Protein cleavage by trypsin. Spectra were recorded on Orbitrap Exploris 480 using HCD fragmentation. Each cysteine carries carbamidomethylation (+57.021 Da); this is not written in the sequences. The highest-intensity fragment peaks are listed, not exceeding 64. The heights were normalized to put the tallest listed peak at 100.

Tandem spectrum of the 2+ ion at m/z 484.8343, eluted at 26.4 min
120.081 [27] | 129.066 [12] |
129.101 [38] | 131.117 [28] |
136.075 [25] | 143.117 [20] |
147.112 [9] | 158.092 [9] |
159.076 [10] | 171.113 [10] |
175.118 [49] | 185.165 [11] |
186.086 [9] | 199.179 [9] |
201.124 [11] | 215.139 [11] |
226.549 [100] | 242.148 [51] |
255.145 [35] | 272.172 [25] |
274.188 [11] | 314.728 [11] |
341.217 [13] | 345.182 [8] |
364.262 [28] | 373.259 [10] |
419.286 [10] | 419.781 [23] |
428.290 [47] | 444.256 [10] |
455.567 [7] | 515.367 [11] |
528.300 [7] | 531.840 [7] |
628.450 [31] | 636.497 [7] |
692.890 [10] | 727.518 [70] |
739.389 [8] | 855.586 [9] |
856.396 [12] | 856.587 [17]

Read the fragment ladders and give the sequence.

The neutral mass is 967.654 Da for the 2+ precursor at m/z 484.8343.

In the y series, reading runs from the C-terminus and begins at water plus a proton (19.018):
y1 175.118: +156.100 = R
y2 274.188: +99.070 = V
y3 373.259: +99.071 = V
y4 515.367: +142.108 = K(+14.02)
y5 628.450: +113.083 = L/I
y6 727.518: +99.068 = V
y7 855.586: +128.068 = Q
Intact peptide (MH+) less the final y ion: 113.08 = L/I

The b ions, taken from the N-terminus, build up from a proton (1.007):
b2 242.148: +241.141 = maybe L/I + Q; order not shown
b3 341.217: +99.069 = V

Match = IQVIK(me)VVR, mass (calc.) = 967.654 Da. Caveat: nothing in these steps tells L from I.

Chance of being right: 90%
Fragment assignments:
175.118  y1
274.188  y2
373.259  y3
515.367  y4
628.450  y5
314.728  y5++
727.518  y6
364.262  y6++
855.586  y7
428.290  y7++
242.148  b2
341.217  b3
158.092  y1-NH3
419.781  y7-NH3++